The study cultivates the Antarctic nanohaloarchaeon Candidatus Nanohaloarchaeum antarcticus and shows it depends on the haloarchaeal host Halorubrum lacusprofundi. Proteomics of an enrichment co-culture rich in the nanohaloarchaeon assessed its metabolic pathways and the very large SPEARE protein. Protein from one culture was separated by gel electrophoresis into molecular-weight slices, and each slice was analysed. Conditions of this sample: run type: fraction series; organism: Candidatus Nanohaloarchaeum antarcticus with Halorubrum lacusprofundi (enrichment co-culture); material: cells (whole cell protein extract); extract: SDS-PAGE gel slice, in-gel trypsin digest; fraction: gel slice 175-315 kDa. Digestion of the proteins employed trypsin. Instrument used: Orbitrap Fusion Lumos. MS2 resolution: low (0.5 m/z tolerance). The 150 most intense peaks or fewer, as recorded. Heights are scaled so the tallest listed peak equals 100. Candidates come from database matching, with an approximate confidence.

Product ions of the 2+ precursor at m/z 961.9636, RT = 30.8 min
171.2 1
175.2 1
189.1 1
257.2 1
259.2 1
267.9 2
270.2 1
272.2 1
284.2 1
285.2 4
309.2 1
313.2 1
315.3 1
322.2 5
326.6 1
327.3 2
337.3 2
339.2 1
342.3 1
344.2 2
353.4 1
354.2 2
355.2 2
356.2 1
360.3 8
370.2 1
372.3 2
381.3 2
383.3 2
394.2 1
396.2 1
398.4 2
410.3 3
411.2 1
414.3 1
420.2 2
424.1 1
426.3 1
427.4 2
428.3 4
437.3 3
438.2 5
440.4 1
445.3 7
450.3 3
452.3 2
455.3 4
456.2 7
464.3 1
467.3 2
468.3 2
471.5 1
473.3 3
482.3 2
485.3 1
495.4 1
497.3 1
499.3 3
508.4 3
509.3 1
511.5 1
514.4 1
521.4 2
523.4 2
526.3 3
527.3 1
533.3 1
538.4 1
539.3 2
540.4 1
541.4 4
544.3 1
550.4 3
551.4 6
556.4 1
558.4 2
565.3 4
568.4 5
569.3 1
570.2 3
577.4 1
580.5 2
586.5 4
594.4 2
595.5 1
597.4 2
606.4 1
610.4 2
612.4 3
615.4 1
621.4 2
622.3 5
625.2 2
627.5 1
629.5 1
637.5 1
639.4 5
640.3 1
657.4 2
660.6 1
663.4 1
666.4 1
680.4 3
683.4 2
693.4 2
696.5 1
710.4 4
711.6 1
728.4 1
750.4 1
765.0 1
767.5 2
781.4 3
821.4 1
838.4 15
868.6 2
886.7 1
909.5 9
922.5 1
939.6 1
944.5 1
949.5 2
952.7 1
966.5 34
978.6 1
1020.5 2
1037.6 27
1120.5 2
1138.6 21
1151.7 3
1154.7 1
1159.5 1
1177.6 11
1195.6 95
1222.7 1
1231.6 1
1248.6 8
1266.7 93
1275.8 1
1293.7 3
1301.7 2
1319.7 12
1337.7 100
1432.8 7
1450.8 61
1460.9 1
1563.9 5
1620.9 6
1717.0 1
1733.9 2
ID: TSNGLLAAGTAGAGTDGE(+57.02)FR
Reliability: moderate
Lower-ranked matches: TSNGLLAAGTAGAGTD(+57.02)GEFR (very weak)
Localization is not certain.
Fragment matches for the first candidate: 285.2 b3-H2O, 322.2 y2, 360.3 b4, 445.3 a5, 455.3 b5-H2O, 456.2 b5-NH3, 473.3 b5, 508.4 y3, 509.3 y3 isotope, 565.3 y4, 568.4 b6-H2O, 586.5 b6, 639.4 b7-H2O, 680.4 y5, 710.4 b8-H2O, 711.6 b8-H2O isotope, 781.4 y6, 838.4 y7, 909.5 y8, 966.5 y9, 1037.6 y10, 1120.5 y11-H2O, 1138.6 y11, 1177.6 y12-H2O, 1195.6 y12, 1248.6 y13-H2O, 1266.7 y13, 1319.7 y14-H2O, 1337.7 y14, 1432.8 y15-H2O, 1450.8 y15, 1563.9 y16, 1620.9 y17